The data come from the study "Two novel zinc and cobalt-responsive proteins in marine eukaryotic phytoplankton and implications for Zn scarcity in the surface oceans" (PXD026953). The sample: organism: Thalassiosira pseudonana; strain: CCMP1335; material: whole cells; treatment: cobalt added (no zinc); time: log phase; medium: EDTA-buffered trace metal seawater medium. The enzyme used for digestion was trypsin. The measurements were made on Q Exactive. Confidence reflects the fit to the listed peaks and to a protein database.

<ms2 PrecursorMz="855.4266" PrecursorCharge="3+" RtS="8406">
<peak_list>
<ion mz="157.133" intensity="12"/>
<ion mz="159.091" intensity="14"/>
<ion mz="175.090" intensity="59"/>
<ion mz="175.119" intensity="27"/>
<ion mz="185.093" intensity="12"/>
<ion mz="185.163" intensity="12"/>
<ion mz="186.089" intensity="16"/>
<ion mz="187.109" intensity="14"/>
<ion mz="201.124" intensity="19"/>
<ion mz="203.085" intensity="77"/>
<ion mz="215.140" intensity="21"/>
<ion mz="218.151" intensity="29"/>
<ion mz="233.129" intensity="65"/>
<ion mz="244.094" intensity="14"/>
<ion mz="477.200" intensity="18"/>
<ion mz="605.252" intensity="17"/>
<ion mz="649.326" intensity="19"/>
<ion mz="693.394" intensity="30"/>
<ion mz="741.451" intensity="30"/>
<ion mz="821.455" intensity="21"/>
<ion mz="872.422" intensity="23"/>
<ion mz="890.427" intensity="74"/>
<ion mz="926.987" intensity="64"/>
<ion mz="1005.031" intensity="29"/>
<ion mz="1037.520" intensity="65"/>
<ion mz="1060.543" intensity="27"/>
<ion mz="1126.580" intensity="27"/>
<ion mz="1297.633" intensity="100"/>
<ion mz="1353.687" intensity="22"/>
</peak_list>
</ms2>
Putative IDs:
- TAIQM[Oxidation]LTDLYTPYSEQFSLQAK: 90%
Elemental formula: C115H178N26O38S; Monoisotopic mass: 2563.2516 Da; Precursor mass error: +2.5 ppm; Share of listed intensity explained: 42%; Bond coverage: 6 of 21; Protein: Synaptobrevin (THAPSDRAFT_263742, B8C8V5); Residues: 6-27; Neutral mass: 2563.258 Da; Order taken from the database: T1-D8, L9-T11, P12-Y13, S14-E15, F17-Q20, A21-K22
Annotated peaks: [(218.151, "y2"), (693.394, "y6"), (821.455, "y7"), (1037.520, "y9"), (1297.633, "y11"), (649.326, "y11++"), (890.427, "b8"), (201.124, "y2-NH3"), (872.422, "b8-H2O"), (477.200, "internal M[Oxidation]LTD")]